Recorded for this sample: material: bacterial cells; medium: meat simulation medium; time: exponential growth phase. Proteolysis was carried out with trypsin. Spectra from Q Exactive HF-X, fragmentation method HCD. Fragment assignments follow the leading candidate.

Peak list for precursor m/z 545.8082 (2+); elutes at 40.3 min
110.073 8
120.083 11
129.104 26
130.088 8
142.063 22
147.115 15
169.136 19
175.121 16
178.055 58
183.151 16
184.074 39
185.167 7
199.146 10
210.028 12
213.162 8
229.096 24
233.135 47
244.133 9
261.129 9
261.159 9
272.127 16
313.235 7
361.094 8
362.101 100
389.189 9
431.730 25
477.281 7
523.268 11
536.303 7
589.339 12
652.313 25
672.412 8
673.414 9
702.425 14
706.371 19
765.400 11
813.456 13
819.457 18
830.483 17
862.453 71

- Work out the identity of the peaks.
  129.10	y1-H2O
130.09	y1-NH3
147.12	y1
233.14	a2
244.13	y2-NH3
261.13	b2
261.16	y2
389.19	b3
589.34	y5
702.43	y6
813.46	y7-NH3
830.48	y7

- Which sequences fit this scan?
  M(ox)IQLTNLNK
Confidence: 0.99